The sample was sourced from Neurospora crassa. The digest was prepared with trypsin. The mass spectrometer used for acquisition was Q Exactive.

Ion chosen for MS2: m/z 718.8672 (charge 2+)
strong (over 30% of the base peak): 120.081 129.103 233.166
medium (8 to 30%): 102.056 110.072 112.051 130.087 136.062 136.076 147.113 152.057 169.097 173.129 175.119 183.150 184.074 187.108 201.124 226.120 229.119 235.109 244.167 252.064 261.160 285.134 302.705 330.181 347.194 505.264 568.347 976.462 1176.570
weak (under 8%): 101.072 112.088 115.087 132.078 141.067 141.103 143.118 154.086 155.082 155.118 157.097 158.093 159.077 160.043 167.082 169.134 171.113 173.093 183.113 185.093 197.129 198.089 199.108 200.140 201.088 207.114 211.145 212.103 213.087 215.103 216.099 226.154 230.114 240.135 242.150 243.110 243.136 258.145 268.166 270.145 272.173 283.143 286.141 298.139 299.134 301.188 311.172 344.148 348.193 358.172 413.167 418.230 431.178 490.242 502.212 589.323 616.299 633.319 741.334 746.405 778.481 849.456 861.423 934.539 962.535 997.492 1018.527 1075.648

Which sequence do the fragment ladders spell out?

A precursor at m/z 718.8672 with charge 2+ means a neutral mass of 1435.720 Da.

y series | from C-terminus | start H2O + H+ (19.018):
y1 147.113: +128.095 = K
y3 347.194: +200.081 = a gap, perhaps A + E, or C + P
y4 418.230: +71.036 = A
y5 505.264: +87.034 = S
y6 633.319: +128.055 = Q
y7 746.405: +113.086 = L/I
y8 861.423: +115.018 = D
y9 976.462: +115.039 = D
y11 1176.570: +200.108 = a gap, perhaps L/I + S, or T + V
MH+ - last y ion: 260.16 = a gap, perhaps F + L/I

b series, N-terminal residue first, counted from a proton (1.007):
b2 261.160: +260.153 = a gap, perhaps F + L/I
b3 348.193: +87.033 = S

Across the two ladders, b 348.193 to the complement of y 976.462: 113.08 = L/I

Together the steps give [260.153]SLDDLQSA[200.081]K, with each open stretch written as its mass. Each L may be isoleucine.

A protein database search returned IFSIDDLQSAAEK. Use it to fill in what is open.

- IF: calculated 260.152, observed 260.153
- AE: calculated 200.080, observed 200.081
The whole peptide comes to 1435.719 Da, against 1435.720 measured.

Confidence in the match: confident
Ions assigned: [(147.113, "y1"), (347.194, "y3"), (418.230, "y4"), (505.264, "y5"), (633.319, "y6"), (746.405, "y7"), (861.423, "y8"), (976.462, "y9"), (1176.570, "y11"), (261.160, "b2"), (348.193, "b3"), (129.103, "y1-H2O"), (130.087, "y1-NH3"), (258.145, "y2-H2O"), (616.299, "y6-NH3"), (330.181, "b3-H2O"), (233.166, "a2"), (212.103, "SAA-H2O internal"), (230.114, "SAA internal"), (344.148, "IDD internal"), (358.172, "QSAA internal"), (431.178, "SIDD internal"), (101.072, "imm(Q)"), (102.056, "imm(E)"), (120.081, "imm(F)")]